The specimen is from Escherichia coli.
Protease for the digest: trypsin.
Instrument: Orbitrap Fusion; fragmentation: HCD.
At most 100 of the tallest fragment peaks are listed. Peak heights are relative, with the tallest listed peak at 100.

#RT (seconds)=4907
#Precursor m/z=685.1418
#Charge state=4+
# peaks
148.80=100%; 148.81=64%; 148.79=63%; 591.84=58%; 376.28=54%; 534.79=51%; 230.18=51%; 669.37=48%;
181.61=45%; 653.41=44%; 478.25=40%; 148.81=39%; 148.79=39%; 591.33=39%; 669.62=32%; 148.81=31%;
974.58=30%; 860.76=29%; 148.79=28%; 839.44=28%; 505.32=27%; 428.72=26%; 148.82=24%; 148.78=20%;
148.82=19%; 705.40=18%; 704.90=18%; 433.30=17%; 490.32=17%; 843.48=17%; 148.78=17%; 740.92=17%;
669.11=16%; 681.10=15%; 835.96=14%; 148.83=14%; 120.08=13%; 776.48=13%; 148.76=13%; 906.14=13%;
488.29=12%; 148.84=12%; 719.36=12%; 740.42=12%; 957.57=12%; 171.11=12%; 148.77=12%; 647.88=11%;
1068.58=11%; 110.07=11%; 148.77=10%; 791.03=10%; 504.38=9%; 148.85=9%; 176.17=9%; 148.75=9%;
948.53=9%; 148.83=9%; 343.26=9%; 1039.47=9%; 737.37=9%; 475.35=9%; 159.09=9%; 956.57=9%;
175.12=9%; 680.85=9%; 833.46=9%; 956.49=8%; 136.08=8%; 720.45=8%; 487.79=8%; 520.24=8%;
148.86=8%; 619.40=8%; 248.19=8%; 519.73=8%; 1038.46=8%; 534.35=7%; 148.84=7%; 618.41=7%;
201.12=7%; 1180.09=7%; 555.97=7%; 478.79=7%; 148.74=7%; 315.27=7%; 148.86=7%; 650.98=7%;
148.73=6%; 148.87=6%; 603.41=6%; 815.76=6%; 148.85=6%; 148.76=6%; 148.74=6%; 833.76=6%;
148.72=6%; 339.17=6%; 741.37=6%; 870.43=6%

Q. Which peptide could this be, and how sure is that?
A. (+229.16)-MQTEHVILLNAQGVPTGTLEK(+229.16)
Certainty: near certain, 99%
Lower-ranked matches: none

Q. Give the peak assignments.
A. 376.28 (y1), 505.32 (y2), 618.41 (y3), 776.48 (y5), 974.58 (y7), 487.79 (y7++), 719.36 (b4), 428.72 (b5++), 478.25 (b6++), 1068.58 (b7), 534.79 (b7++), 591.33 (b8++), 647.88 (b9++), 704.90 (b10++), 740.42 (b11++), 488.29 (y2-NH3), 956.57 (y7-H2O), 478.79 (y7-H2O++), 110.07 (immonium H), 705.40 (b10++ iso1), 740.92 (b11++ iso1)

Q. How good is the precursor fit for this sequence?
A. Calculated m/z 685.1385 implies an error of +4.8 ppm.